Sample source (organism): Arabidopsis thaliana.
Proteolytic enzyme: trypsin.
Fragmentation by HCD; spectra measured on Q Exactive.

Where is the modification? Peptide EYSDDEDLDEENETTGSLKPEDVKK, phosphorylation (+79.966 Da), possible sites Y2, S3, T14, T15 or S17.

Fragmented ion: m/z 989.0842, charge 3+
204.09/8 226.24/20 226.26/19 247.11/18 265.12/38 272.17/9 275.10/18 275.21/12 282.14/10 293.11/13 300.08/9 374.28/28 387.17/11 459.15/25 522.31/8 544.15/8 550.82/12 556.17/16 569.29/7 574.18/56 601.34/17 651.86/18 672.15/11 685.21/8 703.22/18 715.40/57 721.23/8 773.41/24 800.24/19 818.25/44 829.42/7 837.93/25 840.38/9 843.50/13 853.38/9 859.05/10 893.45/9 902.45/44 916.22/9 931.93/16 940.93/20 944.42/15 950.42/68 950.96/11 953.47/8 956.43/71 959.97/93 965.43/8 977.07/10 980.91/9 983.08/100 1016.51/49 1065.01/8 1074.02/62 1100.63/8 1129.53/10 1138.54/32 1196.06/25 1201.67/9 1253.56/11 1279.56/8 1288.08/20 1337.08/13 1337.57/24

It is on S3, making the peptide EYS(ph)DDEDLDEENETTGSLKPEDVKK. Localization to S3 is in line with b(2) at 293.11 and y(23)++ at 1337.08; localization to Y2 is not. When tested against y(17)++ at 959.97, y(18)++ at 1016.51 and y(19)++ at 1074.02, the placement at S3 holds and the placement at T14 does not. y(17)++ at 959.97, y(18)++ at 1016.51 and y(19)++ at 1074.02: consistent with S3, not with T15.

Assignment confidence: confident, 99%
Annotated peaks:
265.12	a(2)
275.10	b(2)-H2O
275.21	y(2)
293.11	b(2)
374.28	y(3)
522.31	y(9)++
550.82	y(10)++
569.29	int PEDVK
601.34	y(11)++
651.86	y(12)++
672.15	b(5)-H2O
715.40	y(6)
721.23	b(6)-H3PO4
773.41	y(14)++
829.42	y(15)-NH3++
837.93	y(15)++
843.50	y(7)
893.45	y(16)-H2O++
902.45	y(16)++
916.22	b(7)-H2O
950.96	y(17)-H2O++
956.43	parent-H3PO4+++
959.97	y(17)++
983.08	parent-H2O+++
1016.51	y(18)++
1065.01	y(19)-H2O++
1074.02	y(19)++
1100.63	y(10)
1129.53	y(20)-H2O++
1138.54	y(20)++
1196.06	y(21)++
1201.67	y(11)
1253.56	y(22)++
1288.08	y(23)-H3PO4++
1337.08	y(23)++
1337.57	y(23)++ isotope